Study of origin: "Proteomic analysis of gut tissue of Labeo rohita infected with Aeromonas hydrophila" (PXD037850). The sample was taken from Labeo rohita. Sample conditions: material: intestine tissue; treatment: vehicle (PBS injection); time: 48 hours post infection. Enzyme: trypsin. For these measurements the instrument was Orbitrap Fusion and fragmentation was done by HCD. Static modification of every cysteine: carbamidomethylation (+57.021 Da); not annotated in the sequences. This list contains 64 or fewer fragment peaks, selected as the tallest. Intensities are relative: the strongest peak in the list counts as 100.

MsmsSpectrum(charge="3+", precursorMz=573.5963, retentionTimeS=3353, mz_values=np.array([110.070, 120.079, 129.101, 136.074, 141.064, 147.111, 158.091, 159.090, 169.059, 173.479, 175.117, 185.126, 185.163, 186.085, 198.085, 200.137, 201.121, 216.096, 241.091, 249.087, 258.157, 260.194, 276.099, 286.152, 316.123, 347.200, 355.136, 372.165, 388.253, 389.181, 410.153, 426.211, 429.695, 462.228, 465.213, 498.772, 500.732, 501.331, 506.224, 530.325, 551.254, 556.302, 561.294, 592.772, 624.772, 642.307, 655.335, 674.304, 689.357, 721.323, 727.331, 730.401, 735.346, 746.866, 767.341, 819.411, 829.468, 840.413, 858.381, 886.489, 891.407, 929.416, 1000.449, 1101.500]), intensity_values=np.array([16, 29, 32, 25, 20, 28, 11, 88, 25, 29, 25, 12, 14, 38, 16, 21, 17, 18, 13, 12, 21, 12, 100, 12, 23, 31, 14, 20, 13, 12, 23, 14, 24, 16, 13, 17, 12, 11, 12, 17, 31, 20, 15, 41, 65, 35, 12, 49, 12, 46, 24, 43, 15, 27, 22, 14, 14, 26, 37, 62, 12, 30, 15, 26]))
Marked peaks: y1 +R 175.117 | y3 +TA 347.200 | y4 +D 462.228 | y5 +V 561.294 | y6 +C 721.323 | y7 +H 858.381 | y7 2+ 429.695 | y8 +A 929.416 | y8 2+ 465.213 | y9 +A 1000.449 | y9 2+ 500.732 | y10 +T 1101.500 | y10 2+ 551.254 | y11 2+ +M(+15.99) 624.772 | y12 2+ +V 674.304 | y13 2+ +W 767.341 | b2 +AN 186.085 | b3 +W 372.165 | y11-CH4SO 2+ 592.772 | y12-CH4SO 2+ 642.307 | y13-CH4SO 2+ 735.346 | b2-NH3 169.059 | b3-NH3 355.136 | a2 158.091 | internal M(+15.99)T 249.087 | internal WV-CO 258.157 | internal WV 286.152 | imm(H) 110.070 | imm(W) 159.090
Top hit: ANWVM(+15.99)TAAHCVDTAR (secure, 99%)
Mods: oxidation on M5
Elemental formula: C71H111N23O23S2
Theoretical neutral mass: 1717.7665 Da
Error: +0.4 ppm
Bonds covered: 12 of 14
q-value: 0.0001
Protein: pancreatic elastase (ROHU_002227, A0A498NIE7)
Location: 66-80
Organism: Labeo rohita
Measured neutral mass: 1717.767 Da